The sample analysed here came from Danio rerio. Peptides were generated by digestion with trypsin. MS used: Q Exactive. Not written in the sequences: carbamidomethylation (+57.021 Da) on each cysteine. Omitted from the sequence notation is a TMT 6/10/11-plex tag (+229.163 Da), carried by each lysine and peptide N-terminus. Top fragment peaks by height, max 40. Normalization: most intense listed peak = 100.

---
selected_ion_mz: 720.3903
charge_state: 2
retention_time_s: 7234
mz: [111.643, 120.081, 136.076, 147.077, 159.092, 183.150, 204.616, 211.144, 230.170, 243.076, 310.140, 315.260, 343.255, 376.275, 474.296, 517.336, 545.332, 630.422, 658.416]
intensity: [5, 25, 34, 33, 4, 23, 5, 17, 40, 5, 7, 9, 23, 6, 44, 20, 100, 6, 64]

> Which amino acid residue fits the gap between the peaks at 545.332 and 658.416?
Observed difference: 113.084. Matching residue: leucine or isoleucine (L/I). Residue mass: 113.084.

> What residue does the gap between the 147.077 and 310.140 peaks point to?
Observed difference: 163.063. Matching residue: tyrosine (Y). Residue mass: 163.063.

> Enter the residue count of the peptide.
10 residues.

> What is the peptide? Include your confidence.
  LMAIPIFDYQ	99%

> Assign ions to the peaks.
imm. F = 120.081, imm. Y = 136.076, y1 = 147.077, internal IP-CO = 183.150, internal IP = 211.144, tag ion = 230.170, y2 = 310.140, a1 = 315.260, b1 = 343.255, b2 = 474.296, a3 = 517.336, b3 = 545.332, a4 = 630.422, b4 = 658.416

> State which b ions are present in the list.
b1, b2, b3 and b4.

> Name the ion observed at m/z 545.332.
The signal at m/z 545.332 corresponds to b3, namely the first 3 residues (LMA), charge 1+.

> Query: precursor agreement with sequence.
The mass error is -5.0 ppm, as the calculated m/z is 720.3939.